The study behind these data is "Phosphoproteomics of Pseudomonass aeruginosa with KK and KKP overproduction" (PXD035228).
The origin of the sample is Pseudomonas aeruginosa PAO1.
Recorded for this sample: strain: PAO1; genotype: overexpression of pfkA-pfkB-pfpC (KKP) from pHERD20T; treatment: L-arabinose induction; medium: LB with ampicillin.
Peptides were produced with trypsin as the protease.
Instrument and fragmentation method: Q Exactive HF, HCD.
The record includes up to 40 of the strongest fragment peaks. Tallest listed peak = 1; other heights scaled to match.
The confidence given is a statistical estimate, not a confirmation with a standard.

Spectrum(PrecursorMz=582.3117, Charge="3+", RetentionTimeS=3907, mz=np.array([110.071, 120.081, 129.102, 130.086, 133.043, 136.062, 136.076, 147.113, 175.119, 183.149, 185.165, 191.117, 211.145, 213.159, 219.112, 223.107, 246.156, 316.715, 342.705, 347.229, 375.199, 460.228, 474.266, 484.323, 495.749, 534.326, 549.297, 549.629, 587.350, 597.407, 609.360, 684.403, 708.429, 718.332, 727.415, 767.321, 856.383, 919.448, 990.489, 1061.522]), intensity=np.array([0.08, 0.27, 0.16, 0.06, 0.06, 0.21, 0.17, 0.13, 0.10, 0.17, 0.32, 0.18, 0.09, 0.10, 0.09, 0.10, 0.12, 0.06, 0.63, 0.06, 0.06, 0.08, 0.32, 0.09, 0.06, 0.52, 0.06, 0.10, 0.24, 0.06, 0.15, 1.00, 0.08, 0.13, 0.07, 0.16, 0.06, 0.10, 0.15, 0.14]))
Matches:
1. AFNEKLTDAAPLVEAR | near certain, 99%
Modified residues: none
Matched intensity: 62%
Backbone bonds with an ion: 9 of 15
Measured neutral mass: 1743.913 Da
Stretches of unproven order: A1-F2, N3-D8
Peak labels: 120.081 [imm(F)] | 175.119 [y1] | 183.149 [internal PL-CO] | 185.165 [internal LV-CO] | 191.117 [a2] | 211.145 [internal PL] | 213.159 [internal LV] | 219.112 [b2] | 246.156 [y2] | 342.705 [y6(2+)] | 375.199 [y3] | 460.228 [b8(2+)] | 474.266 [y4] | 495.749 [b9(2+)] | 587.350 [y5] | 684.403 [y6] | 919.448 [b8] | 990.489 [b9] | 1061.522 [b10]